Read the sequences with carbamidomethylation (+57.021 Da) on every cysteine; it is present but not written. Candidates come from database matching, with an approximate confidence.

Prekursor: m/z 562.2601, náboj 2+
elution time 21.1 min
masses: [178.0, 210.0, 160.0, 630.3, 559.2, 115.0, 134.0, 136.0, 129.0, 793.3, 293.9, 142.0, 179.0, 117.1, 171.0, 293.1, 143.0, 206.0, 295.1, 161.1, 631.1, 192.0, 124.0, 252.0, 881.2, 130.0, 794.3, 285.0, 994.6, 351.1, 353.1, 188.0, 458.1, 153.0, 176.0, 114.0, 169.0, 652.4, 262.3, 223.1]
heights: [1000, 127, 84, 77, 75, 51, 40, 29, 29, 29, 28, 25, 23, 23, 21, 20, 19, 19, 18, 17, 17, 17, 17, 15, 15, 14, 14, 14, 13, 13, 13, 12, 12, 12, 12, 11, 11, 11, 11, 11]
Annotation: 559.2 (y6) | 630.3 (y7) | 136.0 (imm. Y) | 631.1 (y7 M+1)
Matches:
1. EGGSYAGAQAGR 0.85
Mods: none; Formula: C45H70N16O18; Theoretical neutral mass: 1122.5054 Da; Precursor mass error: +0.2 ppm; Intensity explained: 10%; Bond coverage: 2 of 11; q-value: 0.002; Neutral mass: 1122.506 Da; Peptide ends: one end was not made by the enzyme; Order not shown by the fragments: E1-Y5, G7-R12

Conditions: The proteins had been digested by trypsin. For these spectra the fragmentation method was HCD. Fragment masses are of low resolution, good to about 0.5 m/z.